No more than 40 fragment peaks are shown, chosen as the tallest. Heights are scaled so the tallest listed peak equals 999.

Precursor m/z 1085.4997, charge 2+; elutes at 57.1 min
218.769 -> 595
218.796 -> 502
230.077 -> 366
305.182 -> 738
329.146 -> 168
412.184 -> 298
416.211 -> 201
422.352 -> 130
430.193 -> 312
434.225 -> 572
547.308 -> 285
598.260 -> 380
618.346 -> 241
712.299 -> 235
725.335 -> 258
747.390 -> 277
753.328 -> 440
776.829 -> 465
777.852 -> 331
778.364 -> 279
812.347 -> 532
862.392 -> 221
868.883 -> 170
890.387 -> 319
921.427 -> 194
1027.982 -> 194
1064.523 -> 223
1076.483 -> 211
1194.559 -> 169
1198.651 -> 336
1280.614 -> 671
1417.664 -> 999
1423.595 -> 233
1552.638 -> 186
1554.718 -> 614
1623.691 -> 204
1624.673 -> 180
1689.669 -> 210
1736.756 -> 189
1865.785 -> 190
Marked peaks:
y13: 1417.66
y3: 305.18
y12: 1280.61
y14: 1554.72
y4: 434.23
b14^2: 812.35
b13^2: 776.83
b6: 753.33
b5-18: 598.26
b2: 230.08
y14^2: 777.85
b7: 890.39
b4: 430.19
b4-18: 412.18
y5: 547.31
y7: 747.39
a6: 725.34
y6: 618.35
b12^2: 712.30
b12: 1423.60
y10: 1064.52
y15-17^2: 862.39
prec-18^2: 1076.48
b14: 1623.69
y4-18: 416.21
y18^2: 1027.98
y16^2: 921.43
b16: 1865.79
b15: 1736.76
b13: 1552.64
b15^2: 868.88
b3: 329.15
Likeliest peptide: DNVTWHHSESMVEAIESAK, probability 0.99
Precursor mass error: +2.4 ppm; Backbone bonds with an ion: 13 of 18; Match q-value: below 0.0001; Organism: Drosophila melanogaster; Precursor neutral mass: 2168.985 Da; Stretches of unproven order: S8-E9, S10-V12, S17-K19

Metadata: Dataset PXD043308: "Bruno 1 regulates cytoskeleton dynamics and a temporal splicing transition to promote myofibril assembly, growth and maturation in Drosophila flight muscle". The sample material stems from Drosophila melanogaster. Sample details: material: flight muscle. The proteins underwent trypsin digestion. The mass spectrometer used was Q Exactive HF, with HCD as the fragmentation method.